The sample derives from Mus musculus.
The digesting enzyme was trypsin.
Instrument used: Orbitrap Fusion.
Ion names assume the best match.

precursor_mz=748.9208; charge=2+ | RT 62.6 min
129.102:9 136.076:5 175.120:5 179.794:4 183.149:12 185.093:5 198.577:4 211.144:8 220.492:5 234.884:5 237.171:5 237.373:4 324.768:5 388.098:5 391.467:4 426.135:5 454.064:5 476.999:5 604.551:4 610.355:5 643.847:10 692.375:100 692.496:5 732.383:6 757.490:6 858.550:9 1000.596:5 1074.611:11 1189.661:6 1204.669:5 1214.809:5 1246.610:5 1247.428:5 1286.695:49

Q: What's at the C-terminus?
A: Arginine (R).

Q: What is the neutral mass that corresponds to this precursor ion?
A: Neutral mass = 2 × (m/z − 1.00728) = 1495.827 Da.

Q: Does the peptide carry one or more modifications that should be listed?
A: Negative.

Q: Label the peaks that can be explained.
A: 175.120 = y1 | 183.149 = a2 | 211.144 = b2 | 643.847 = y12²⁺ | 692.375 = y13²⁺ | 757.490 = y7 | 858.550 = y8 | 1074.611 = y10 | 1286.695 = y12

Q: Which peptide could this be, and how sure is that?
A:
- IPPDSETTLVLVGR - firm, 99%

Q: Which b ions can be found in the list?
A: b2.

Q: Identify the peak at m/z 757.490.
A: At m/z 757.490: y7, corresponding to the last 7 residues (TLVLVGR), charge 1+.

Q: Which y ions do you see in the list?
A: y1, y7, y8, y10, y12 and y13.